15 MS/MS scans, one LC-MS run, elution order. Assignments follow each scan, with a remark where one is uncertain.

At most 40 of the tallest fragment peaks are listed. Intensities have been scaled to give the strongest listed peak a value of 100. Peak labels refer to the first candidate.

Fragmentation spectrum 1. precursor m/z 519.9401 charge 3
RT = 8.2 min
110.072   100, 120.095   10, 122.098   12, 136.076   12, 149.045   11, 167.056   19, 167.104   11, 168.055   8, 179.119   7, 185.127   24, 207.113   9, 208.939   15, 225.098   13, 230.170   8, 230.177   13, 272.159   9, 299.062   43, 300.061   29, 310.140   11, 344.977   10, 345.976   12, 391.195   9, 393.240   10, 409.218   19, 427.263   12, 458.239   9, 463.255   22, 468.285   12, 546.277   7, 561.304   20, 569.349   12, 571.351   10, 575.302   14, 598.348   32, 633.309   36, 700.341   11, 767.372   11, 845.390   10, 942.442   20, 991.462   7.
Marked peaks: none made
Peptide candidates: no peptide assigned

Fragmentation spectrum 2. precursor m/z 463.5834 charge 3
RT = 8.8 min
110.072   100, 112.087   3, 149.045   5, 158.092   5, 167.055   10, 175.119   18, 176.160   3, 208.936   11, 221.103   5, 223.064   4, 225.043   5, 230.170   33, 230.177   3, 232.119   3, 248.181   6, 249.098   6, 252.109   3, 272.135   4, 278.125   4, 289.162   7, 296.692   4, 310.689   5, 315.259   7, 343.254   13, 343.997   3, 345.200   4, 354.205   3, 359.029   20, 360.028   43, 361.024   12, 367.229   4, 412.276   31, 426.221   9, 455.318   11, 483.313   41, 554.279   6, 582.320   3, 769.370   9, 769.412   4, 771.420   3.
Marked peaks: none made
Peptide candidates: unknown

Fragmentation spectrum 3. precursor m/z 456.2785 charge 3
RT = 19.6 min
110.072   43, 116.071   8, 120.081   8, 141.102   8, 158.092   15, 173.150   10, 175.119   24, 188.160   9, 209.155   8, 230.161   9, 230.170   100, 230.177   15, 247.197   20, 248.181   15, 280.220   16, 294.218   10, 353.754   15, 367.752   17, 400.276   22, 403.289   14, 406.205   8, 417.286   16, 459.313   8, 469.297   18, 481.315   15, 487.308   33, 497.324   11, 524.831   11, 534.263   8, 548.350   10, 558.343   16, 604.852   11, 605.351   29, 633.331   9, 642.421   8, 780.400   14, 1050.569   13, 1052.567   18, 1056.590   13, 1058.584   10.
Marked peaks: 230.170 (cleaved tag); 175.119 (y1); 367.752 (b2++); 417.286 (b3++); 158.092 (y1-NH3); 481.315 (b4++); 780.400 (y7); 524.831 (b5++); 294.218 (b1++); 633.331 (y6); 534.263 (y5); 120.081 (imm F); 406.205 (y4)
Peptide candidates:
#1 [TMT6plex]-K[TMT6plex]FVQSGSR (very likely, 90%)

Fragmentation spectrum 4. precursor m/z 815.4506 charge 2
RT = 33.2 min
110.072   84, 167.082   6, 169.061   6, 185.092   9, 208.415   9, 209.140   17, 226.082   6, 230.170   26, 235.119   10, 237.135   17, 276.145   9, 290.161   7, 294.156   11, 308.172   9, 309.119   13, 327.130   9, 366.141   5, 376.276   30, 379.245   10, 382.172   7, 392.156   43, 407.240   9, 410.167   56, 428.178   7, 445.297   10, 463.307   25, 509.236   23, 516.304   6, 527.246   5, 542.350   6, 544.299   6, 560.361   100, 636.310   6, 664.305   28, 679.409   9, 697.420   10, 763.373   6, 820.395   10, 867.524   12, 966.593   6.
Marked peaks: none made
Peptide candidates: not identified

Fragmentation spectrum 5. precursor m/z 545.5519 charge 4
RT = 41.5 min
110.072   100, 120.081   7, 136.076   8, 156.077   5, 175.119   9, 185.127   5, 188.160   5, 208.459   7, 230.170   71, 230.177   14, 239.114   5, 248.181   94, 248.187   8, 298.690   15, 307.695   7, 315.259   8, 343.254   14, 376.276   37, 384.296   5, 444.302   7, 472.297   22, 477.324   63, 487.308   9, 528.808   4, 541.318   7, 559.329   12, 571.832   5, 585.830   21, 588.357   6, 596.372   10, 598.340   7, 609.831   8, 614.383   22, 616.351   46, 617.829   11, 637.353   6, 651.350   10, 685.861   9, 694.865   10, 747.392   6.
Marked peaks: none made
Peptide candidates: unknown

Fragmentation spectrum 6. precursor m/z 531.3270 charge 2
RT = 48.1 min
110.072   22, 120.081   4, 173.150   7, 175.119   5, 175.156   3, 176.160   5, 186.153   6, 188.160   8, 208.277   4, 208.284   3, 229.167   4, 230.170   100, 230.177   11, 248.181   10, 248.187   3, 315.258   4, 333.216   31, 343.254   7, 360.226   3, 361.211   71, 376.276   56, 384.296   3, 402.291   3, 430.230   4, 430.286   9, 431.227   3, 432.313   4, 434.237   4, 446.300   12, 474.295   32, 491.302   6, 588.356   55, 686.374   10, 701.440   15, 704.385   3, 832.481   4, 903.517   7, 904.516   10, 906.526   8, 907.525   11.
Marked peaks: none made
Peptide candidates: none found

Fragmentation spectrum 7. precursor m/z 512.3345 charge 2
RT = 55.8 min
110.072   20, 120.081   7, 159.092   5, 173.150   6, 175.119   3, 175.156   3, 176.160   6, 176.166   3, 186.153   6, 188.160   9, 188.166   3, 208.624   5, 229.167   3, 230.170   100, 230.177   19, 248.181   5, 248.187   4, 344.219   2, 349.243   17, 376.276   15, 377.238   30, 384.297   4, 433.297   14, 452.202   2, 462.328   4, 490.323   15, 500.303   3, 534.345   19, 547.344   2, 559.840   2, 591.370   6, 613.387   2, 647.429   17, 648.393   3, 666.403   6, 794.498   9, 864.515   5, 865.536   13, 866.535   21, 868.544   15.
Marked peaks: none made
Peptide candidates: no peptide assigned

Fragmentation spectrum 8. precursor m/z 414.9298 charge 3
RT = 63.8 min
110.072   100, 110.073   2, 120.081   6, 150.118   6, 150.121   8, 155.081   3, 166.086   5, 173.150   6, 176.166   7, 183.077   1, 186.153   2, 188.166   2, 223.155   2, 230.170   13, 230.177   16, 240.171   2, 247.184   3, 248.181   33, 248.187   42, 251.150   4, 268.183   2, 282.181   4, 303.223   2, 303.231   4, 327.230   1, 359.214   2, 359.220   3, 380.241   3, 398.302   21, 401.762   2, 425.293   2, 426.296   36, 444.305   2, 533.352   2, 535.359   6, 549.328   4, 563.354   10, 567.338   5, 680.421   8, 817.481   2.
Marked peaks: none made
Peptide candidates: unassigned

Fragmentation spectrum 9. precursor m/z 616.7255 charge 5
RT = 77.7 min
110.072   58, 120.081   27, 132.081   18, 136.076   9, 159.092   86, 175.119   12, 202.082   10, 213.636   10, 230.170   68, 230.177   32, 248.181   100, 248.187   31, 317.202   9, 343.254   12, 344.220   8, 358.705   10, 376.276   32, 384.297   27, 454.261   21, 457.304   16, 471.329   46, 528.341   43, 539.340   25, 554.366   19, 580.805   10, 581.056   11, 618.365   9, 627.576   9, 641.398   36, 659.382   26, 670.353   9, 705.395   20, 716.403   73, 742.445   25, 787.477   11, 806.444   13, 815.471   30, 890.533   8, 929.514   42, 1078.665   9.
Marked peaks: none made
Peptide candidates: no reliable match

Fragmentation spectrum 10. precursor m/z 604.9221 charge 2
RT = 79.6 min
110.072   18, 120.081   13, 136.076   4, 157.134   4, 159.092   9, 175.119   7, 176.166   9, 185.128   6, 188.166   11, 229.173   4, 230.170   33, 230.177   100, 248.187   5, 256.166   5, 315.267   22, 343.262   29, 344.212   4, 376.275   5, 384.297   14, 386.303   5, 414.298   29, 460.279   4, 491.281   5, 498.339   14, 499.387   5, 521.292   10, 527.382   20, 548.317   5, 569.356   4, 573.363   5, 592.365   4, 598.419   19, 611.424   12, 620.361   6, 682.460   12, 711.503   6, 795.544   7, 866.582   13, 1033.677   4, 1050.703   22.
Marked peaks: none made
Peptide candidates: unidentified

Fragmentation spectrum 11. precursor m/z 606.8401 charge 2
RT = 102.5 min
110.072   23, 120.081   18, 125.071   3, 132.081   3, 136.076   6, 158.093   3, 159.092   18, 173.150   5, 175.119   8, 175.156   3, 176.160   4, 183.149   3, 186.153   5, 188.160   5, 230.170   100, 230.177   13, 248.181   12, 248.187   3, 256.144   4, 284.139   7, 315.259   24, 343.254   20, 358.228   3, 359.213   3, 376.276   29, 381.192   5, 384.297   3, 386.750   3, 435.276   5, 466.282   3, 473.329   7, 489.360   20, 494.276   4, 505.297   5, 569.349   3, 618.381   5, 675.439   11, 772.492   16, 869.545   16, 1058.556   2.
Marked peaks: 230.170 (cleaved tag); 159.092 (imm W); 120.081 (imm F); 175.119 (y1); 618.381 (b3); 505.297 (b2); 358.228 (b1); 158.093 (y1-NH3)
Peptide candidates:
#1 [TMT6plex]-QFLWSFR (toss-up, 45%)
#2 something unlisted (toss-up, 55%)

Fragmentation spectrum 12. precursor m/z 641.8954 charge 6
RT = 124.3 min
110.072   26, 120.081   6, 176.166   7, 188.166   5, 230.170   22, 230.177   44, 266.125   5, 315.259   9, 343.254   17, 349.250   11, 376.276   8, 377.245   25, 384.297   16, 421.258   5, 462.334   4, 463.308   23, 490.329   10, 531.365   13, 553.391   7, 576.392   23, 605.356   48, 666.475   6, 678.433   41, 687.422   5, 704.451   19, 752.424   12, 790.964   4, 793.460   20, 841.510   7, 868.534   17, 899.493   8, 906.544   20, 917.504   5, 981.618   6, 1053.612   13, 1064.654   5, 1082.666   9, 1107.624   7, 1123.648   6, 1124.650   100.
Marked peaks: none made
Peptide candidates: none found
A peptide near this m/z would explain some peaks: [TMT6plex]-IPLLSDLTHQISK[TMT6plex] (3+), giving 376.276 (y1); 463.308 (y2); 553.391 (b3); 576.392 (y3); 666.475 (b4); 704.451 (y4); 841.510 (y5); 868.534 (b6); 981.618 (b7); 1082.666 (b8)

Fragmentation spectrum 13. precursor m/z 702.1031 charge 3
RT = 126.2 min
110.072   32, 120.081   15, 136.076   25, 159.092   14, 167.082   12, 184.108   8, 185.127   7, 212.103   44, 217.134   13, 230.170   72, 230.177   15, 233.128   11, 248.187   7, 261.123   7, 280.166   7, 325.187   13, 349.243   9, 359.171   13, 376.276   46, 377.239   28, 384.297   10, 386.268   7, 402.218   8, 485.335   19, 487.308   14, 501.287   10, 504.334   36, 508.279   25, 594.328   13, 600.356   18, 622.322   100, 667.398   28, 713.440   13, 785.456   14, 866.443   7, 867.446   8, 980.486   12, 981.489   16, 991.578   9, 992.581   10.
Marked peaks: none made
Peptide candidates: none found

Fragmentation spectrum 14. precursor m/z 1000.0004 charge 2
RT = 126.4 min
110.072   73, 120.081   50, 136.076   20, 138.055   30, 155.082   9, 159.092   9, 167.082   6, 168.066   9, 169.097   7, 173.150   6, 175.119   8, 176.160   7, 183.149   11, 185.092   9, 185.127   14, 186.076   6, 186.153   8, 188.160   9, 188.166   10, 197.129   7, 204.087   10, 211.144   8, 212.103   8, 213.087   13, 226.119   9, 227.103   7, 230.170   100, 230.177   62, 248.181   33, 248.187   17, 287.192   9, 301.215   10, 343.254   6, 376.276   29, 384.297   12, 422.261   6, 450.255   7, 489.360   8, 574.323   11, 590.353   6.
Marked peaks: none made
Peptide candidates: not identified

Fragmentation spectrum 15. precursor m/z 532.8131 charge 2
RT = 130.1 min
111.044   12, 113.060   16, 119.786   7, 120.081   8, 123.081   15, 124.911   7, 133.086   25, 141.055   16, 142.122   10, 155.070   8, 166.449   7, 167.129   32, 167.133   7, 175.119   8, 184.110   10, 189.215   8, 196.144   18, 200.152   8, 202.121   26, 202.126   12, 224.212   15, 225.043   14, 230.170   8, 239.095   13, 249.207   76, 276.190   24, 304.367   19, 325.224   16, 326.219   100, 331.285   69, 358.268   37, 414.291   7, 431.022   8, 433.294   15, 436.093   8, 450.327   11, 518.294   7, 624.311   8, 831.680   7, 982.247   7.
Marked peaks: none made
Peptide candidates: no reliable match

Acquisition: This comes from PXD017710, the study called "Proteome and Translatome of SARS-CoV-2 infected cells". The sample under study is from Homo sapiens. Recorded for this sample: run type: fraction series; material: cells; fraction: 8. Digestion enzyme: trypsin. The measurements used Q Exactive HF as the mass spectrometer and HCD for fragmentation.